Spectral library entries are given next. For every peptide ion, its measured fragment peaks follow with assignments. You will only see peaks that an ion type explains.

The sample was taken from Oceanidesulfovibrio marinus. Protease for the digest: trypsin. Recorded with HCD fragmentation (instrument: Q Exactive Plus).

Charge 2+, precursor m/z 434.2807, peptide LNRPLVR
[175.119,100] y1,[158.092,25] y1-NH3,[484.324,22] y4,[112.087,12] immonium R-NH3,[665.447,9] a6
[693.439,9] b6,[737.442,8] y6-NH3,[274.187,7] y2
Confidence: 0.95

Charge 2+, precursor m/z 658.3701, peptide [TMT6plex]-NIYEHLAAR
[230.170,100] whole tag,[175.119,93] y1,[443.735,60] b5++,[649.856,52] precursor-NH3++,[110.072,49] immonium H
[749.403,46] b4,[344.212,43] b1,[535.795,37] b7++,[567.336,36] y5,[859.443,25] y7
[500.276,24] b6++,[457.298,24] b2,[886.460,19] b5,[620.363,18] b3,[429.302,15] a2
[972.529,14] y8,[999.548,14] b6,[571.315,13] b8++,[158.092,11] y1-NH3
Confidence: 0.99

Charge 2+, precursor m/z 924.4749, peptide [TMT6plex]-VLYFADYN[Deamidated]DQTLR
[632.335,100] y5,[329.238,92] b1,[230.170,87] whole tag,[517.308,73] y4,[442.322,64] b2
[938.517,55] b6,[910.426,55] y7,[175.119,44] y1,[301.243,44] a1,[605.385,42] b3
[1216.608,26] b8,[752.454,20] b4,[1519.705,19] y12,[1331.634,17] b9,[747.362,14] y6
[1243.556,14] y10,[823.490,13] b5,[1406.621,12] y11,[1096.490,11] y9,[1101.578,9] b7
[915.464,9] precursor-H2O++,[136.076,8] immonium Y,[577.392,7] a3,[1025.452,7] y8,[288.202,7] y2
[414.326,6] a2
Confidence: 0.99

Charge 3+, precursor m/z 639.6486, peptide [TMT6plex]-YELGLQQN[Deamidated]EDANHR
[692.381,100] b4,[230.170,45] whole tag,[805.465,40] b5,[856.354,33] y7,[175.119,31] y1
[101.071,30] immonium Q,[522.276,24] b2,[497.257,20] y4,[612.283,19] y5,[741.327,17] y6
[635.360,15] b3,[617.349,13] b3-H2O,[933.523,13] b6,[984.411,13] y8,[967.387,13] y8-NH3
[312.177,11] y2,[548.227,9] y9-NH3++,[777.472,9] a5,[483.705,9] y8-H2O++,[362.161,9] y6-H2O++
[484.198,8] y8-NH3++,[547.733,7] y9-H2O++
Confidence: 0.99

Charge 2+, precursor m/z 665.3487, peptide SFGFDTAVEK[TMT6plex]
[505.317,100] y2,[207.113,82] a2,[604.386,82] y3,[376.275,64] y1,[675.423,55] y4
[292.129,48] b3,[235.107,45] b2,[891.498,43] y6,[230.170,36] whole tag,[776.471,36] y5
[120.081,36] immonium F,[177.102,16] int FG-CO,[205.097,15] int FG,[1095.588,14] y8,[411.203,12] a4
[320.123,12] int GFD,[467.191,9] int FGFD,[217.081,8] int DT,[487.306,8] y2-H2O,[263.103,6] int FD
[873.495,6] y6-H2O,[270.108,5] int DTA-H2O,[554.224,5] b5,[1038.563,5] y7,[439.199,4] b4
[708.298,4] b7-H2O,[288.118,4] int DTA,[421.173,4] int GFDT,[173.092,4] int TA
Confidence: 0.99